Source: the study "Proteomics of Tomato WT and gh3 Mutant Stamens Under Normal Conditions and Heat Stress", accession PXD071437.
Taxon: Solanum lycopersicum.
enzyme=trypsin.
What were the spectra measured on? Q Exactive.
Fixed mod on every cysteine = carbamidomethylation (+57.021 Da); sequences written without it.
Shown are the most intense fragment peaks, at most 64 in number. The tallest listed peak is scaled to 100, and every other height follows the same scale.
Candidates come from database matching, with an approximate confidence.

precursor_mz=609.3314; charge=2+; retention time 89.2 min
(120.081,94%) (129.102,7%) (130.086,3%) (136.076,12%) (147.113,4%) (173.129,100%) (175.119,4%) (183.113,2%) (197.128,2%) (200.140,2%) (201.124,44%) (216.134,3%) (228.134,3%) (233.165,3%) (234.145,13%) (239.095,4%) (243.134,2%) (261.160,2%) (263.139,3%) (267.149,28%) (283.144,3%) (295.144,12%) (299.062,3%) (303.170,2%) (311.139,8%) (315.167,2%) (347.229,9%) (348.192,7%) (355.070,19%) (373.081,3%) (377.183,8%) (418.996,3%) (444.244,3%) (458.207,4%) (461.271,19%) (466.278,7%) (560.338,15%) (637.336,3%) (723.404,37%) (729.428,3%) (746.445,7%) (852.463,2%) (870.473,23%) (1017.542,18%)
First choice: SLFFYVNLSK 99%
Modifications: none
Molecular formula: C60H88N12O15
Calculated mass: 1216.6492 Da
Explained intensity: 89%
Residues the ladder does not order: S1-L2
Peak identities:
(120.081,94%)(imm F) (129.102,7%)(y1-H2O) (130.086,3%)(y1-NH3) (136.076,12%)(imm Y) (147.113,4%)(y1) (173.129,100%)(a2) (175.119,4%)(unknown) (183.113,2%)(b2-H2O) (197.128,2%)(unknown) (200.140,2%)(internal NL-CO) (201.124,44%)(b2) (216.134,3%)(y2-H2O) (228.134,3%)(internal NL) (233.165,3%)(internal LF-CO) (234.145,13%)(y2) (239.095,4%)(unknown) (243.134,2%)(unknown) (261.160,2%)(internal LF) (263.139,3%)(internal YV) (267.149,28%)(internal FF-CO) (283.144,3%)(internal FY-CO) (295.144,12%)(internal FF) (299.062,3%)(unknown) (303.170,2%)(unknown) (311.139,8%)(internal FY) (315.167,2%)(internal NLS) (347.229,9%)(y3) (348.192,7%)(b3) (355.070,19%)(unknown) (373.081,3%)(unknown) (377.183,8%)(internal YVN) (418.996,3%)(unknown) (444.244,3%)(y4-NH3) (458.207,4%)(internal FFY) (461.271,19%)(y4) (466.278,7%)(unknown) (560.338,15%)(y5) (637.336,3%)(unknown) (723.404,37%)(y6) (729.428,3%)(unknown) (746.445,7%)(unknown) (852.463,2%)(y7-H2O) (870.473,23%)(y7) (1017.542,18%)(y8)